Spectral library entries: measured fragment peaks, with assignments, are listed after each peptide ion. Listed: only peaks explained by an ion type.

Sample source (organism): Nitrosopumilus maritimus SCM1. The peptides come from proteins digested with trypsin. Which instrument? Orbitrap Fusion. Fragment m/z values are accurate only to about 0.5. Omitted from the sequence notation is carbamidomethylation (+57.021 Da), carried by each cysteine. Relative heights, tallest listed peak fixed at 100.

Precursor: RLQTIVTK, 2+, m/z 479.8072
mz 129.14 abund 85 (a1)
mz 147.14 abund 65 (y1)
mz 242.24 abund 13 (a2)
mz 248.22 abund 73 (y2)
mz 347.31 abund 14 (y3)
mz 398.33 abund 10 (b3)
mz 470.84 abund 25 (precursor-H2O(2+))
mz 499.39 abund 40 (b4)
mz 500.35 abund 13 (b4 M+1)
mz 584.47 abund 29 (a5)
mz 612.48 abund 79 (b5)
mz 613.47 abund 27 (b5 M+1)
mz 711.53 abund 100 (b6)
mz 712.48 abund 45 (b6 M+1)
mz 784.59 abund 13 (y7-H2O or a7)
mz 794.53 abund 11 (b7-H2O)
mz 812.50 abund 33 (b7)
Assignment confidence: 99%

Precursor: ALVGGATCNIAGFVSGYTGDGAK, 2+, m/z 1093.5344
mz 185.06 abund 21 (b2)
mz 275.17 abund 16 (y3)
mz 370.22 abund 15 (a5)
mz 447.21 abund 12 (y5)
mz 469.31 abund 12 (b6)
mz 530.30 abund 8 (y6-H2O)
mz 548.29 abund 23 (y6)
mz 552.29 abund 10 (b7-H2O)
mz 570.31 abund 10 (b7)
mz 711.27 abund 11 (y7)
mz 730.34 abund 9 (b8)
mz 768.41 abund 32 (y8)
mz 827.44 abund 11 (b9-NH3)
mz 844.46 abund 8 (b9)
mz 855.41 abund 63 (y9)
mz 939.53 abund 8 (b10-H2O)
mz 940.60 abund 13 (b10-NH3)
mz 954.52 abund 42 (y10)
mz 955.46 abund 12 (y10 M+1)
mz 957.52 abund 22 (b10)
mz 958.46 abund 14 (b10 M+1)
mz 1011.54 abund 9 (b11-NH3)
mz 1101.56 abund 26 (y11)
mz 1102.52 abund 8 (y11 M+1)
mz 1158.55 abund 80 (y12)
mz 1159.60 abund 28 (y12 M+1)
mz 1229.64 abund 100 (y13)
mz 1342.71 abund 31 (y14)
mz 1343.65 abund 10 (y14 M+1)
mz 1456.79 abund 15 (y15)
mz 1457.84 abund 9 (y15 M+1)
mz 1616.72 abund 19 (y16)
mz 1617.86 abund 12 (y16 M+1)
mz 1717.82 abund 28 (y17)
mz 1718.79 abund 9 (y17 M+1)
mz 1903.02 abund 10 (y20)
Assignment confidence: 99%

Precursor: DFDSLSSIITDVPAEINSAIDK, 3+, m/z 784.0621
mz 235.15 abund 24 (a2)
mz 244.14 abund 5 (y2-H2O)
mz 262.16 abund 6 (y2)
mz 263.09 abund 15 (b2)
mz 375.22 abund 5 (y3)
mz 378.10 abund 7 (b3)
mz 447.19 abund 8 (b4-H2O)
mz 465.21 abund 7 (b4)
mz 529.32 abund 52 (y10(2+))
mz 533.28 abund 11 (y5)
mz 534.16 abund 5 (y5 M+1)
mz 550.27 abund 4 (a5)
mz 560.22 abund 8 (b5-H2O)
mz 647.35 abund 21 (y6)
mz 648.40 abund 5 (y6 M+1)
mz 665.41 abund 7 (b6)
mz 760.40 abund 11 (y7)
mz 847.38 abund 18 (b8-H2O)
mz 848.40 abund 6 (b8-H2O M+1)
mz 865.47 abund 9 (b8)
mz 889.50 abund 15 (y8)
mz 890.49 abund 6 (y8 M+1)
mz 960.45 abund 20 (y9)
mz 961.54 abund 9 (y9 M+1)
mz 978.52 abund 7 (b9)
mz 1057.59 abund 100 (y10)
mz 1156.72 abund 7 (y11)
mz 1271.62 abund 7 (y12)
mz 1372.68 abund 11 (y13)
mz 1373.72 abund 9 (y13 M+1)
Assignment confidence: 99%